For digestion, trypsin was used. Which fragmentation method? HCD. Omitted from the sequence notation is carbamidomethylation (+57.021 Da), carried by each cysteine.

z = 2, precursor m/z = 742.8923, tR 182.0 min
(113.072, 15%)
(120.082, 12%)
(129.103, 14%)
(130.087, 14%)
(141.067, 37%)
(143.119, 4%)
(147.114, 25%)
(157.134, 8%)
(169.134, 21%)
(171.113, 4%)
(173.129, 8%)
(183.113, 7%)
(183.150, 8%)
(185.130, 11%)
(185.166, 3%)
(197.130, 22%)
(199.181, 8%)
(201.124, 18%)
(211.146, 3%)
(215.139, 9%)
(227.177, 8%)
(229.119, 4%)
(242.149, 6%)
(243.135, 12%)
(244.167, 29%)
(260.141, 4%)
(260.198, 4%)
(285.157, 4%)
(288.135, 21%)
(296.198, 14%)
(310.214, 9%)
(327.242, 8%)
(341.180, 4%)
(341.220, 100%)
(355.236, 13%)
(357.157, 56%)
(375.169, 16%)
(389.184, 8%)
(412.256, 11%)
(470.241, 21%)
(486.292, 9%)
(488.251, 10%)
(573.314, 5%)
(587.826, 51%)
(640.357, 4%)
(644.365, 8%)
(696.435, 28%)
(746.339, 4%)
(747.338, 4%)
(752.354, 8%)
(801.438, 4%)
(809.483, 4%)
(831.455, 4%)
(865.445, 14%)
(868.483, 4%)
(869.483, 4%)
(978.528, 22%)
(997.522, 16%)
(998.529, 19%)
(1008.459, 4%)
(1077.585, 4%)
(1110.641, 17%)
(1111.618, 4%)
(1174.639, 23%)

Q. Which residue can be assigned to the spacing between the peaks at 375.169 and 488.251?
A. Gap: 113.082 | Match: leucine or isoleucine (L/I) | Residue mass: 113.084

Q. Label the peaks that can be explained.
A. 147.114 = y1 | 244.167 = y2 | 341.220 = y3 | 412.256 = y4 | 868.483 = y8 | 997.522 = y9 | 141.067 = b1 | 288.135 = b2 | 375.169 = b3 | 488.251 = b4 | 746.339 = b6 | 129.103 = y1-18 | 130.087 = y1-17 | 357.157 = b3-18 | 470.241 = b4-18 | 113.072 = a1 | 260.141 = a2 | 143.119 = int(VA-28) | 171.113 = int(VA) | 173.129 = int(SI-28) | 183.113 = int(SI-18) | 201.124 = int(SI) | 215.139 = int(IE-28) | 229.119 = int(EV) | 243.135 = int(IE) | 120.082 = immonium F | 869.483 = y8 13C | 998.529 = y9 13C

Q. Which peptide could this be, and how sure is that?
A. [+43.0058]-PFSIEEVEVAPPK [99%]

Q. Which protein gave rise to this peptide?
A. Alcohol dehydrogenase 1A (ADH1A, P07327), residues 21 to 33; the same sequence is also encoded elsewhere (other genes: 2).

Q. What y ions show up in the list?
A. y1, y2, y3, y4, y8 and y9.